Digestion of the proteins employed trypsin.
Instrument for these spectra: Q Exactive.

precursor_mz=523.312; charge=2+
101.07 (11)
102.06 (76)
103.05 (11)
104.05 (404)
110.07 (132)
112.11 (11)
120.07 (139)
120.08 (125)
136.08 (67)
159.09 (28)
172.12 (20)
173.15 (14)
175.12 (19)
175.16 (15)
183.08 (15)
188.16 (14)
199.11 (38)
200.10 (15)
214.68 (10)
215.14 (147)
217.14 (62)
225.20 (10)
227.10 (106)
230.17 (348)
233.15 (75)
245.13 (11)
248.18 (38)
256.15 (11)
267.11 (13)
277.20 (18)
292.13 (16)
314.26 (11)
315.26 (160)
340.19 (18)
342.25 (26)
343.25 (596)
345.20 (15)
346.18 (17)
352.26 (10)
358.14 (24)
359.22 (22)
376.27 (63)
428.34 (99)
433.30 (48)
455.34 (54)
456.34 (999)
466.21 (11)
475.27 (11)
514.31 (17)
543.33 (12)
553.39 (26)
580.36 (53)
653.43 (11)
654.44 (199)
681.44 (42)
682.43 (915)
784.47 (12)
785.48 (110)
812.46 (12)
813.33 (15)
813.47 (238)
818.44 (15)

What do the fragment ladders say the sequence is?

With a charge of 2+, the precursor at m/z 523.312 amounts to 1044.609 Da as a neutral molecule.

Series: b; read from: N-terminus; start: a proton (1.007):
b1 343.25: +342.24 = L/I with the terminal +229.16
b2 456.34: +113.09 = L/I
b3 553.39: +97.05 = P
b4 682.43: +129.04 = E
b5 813.47: +131.04 = M
Beyond the last b ion, up to the whole peptide (MH+, less water): 214.14 = possibly L/I + T

Reading, N- to C-terminus: [TMT6plex]-LLPEM{214.14} (unresolved stretches are given as masses). I and L are not distinguished.

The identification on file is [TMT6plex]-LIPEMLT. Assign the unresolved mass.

- LT: calculated 214.132, observed 214.14
The whole peptide comes to 1044.609 Da, against 1044.609 measured.

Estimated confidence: 98%
Peak labels:
- 120.07: y1
- 233.15: y2
- 343.25: b1
- 456.34: b2
- 553.39: b3
- 682.43: b4
- 813.47: b5
- 102.06: y1-18
- 215.14: y2-18
- 346.18: y3-18
- 315.26: a1
- 428.34: a2
- 654.44: a4
- 785.48: a5
- 514.31: p-18^2
- 199.11: int. PE-28
- 217.14: int. ML-28
- 227.10: int. PE
- 245.13: int. ML
- 340.19: int. IPE
- 358.14: int. PEM
- 104.05: imm M
- 230.17: intact tag